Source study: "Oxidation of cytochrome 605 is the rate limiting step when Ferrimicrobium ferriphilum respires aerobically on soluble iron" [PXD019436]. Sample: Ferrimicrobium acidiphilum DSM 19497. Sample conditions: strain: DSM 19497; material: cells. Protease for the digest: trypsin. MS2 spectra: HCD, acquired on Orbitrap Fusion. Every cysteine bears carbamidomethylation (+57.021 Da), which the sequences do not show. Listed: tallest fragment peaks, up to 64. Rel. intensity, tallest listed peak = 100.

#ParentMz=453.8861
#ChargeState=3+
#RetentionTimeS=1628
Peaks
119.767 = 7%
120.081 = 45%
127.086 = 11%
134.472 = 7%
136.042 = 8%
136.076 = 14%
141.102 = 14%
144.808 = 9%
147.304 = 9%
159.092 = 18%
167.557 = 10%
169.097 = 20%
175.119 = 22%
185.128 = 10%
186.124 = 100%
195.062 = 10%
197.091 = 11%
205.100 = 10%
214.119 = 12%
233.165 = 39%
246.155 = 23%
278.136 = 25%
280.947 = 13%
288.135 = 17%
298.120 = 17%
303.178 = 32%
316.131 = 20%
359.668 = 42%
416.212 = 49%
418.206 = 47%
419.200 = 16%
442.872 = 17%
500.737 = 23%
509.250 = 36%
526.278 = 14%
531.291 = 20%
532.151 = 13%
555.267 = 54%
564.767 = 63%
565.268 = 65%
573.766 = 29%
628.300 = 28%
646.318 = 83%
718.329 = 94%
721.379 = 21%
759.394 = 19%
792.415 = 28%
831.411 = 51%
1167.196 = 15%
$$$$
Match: NVEWLYHN(+0.98)GAR (prob. 99%)
Modified residues: deamidation on N8; Formula: C61H86N18O18; Calculated mass: 1358.6367 Da; Error: -0.2 ppm; Matched intensity: 64%; Protein's organism: Ferrimicrobium acidiphilum; Order taken from the database: N1-V2
Fragment assignments: 136.076 = Y immonium, 159.092 = W immonium, 175.119 = y1+, 186.124 = a2+, 197.091 = b2-NH3+, 214.119 = b2+, 246.155 = y2+, 278.136 = y5++, 288.135 = int EW-CO, 298.120 = int EW-H2O, 303.178 = y3+, 316.131 = int EW, 359.668 = y6++, 416.212 = y7++, 418.206 = y4+, 500.737 = y8-NH3++, 509.250 = y8++, 555.267 = y5+, 564.767 = y9-H2O++, 565.268 = y9-H2O++ isotope, 573.766 = y9++, 718.329 = y6+, 831.411 = y7+